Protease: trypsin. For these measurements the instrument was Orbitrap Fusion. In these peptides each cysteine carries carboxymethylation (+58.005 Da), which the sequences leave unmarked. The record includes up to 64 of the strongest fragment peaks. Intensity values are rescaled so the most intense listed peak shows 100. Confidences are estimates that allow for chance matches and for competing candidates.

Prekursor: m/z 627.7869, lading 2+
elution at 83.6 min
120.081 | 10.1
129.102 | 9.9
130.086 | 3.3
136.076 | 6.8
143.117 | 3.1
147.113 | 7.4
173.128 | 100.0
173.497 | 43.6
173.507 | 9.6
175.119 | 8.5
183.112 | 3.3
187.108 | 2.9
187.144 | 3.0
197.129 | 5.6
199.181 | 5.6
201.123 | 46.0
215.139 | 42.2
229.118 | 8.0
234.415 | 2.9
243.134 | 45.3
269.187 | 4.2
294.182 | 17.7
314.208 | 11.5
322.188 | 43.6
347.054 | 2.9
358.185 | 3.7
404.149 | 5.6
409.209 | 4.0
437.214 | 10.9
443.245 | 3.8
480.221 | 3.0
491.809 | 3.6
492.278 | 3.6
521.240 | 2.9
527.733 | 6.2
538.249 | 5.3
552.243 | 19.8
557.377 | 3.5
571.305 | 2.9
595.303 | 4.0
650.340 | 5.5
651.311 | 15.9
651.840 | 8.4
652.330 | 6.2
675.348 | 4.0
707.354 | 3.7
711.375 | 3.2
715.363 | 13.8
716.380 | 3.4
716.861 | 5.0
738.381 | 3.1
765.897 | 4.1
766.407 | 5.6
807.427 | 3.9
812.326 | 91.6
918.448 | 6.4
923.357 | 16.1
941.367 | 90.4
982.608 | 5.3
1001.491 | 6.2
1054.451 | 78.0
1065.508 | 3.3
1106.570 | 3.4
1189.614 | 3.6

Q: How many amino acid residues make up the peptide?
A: Length: 10 residues.

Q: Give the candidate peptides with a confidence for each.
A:
  SIIECVDDFR [0.99]

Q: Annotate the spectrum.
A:
120.081 → immonium F
173.128 → a2
175.119 → y1
183.112 → b2-H2O
201.123 → b2
215.139 → IE-CO internal
243.134 → IE internal
314.208 → b3
322.188 → y2
404.149 → IEC internal
437.214 → y3
527.733 → y8^2
552.243 → y4
651.311 → y5
812.326 → y6
923.357 → y7-H2O
941.367 → y7
1054.451 → y8

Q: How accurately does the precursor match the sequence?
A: The error is -0.4 ppm relative to the theoretical m/z of 627.7872.

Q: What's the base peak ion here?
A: The signal at m/z 173.128 corresponds to a2, namely the first 2 residues (SI), charge 1+, minus CO.

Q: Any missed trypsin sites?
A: Count: 0.

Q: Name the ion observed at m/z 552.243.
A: The peak at m/z 552.243 belongs to y4, i.e. the last 4 residues (DDFR), charge 1+.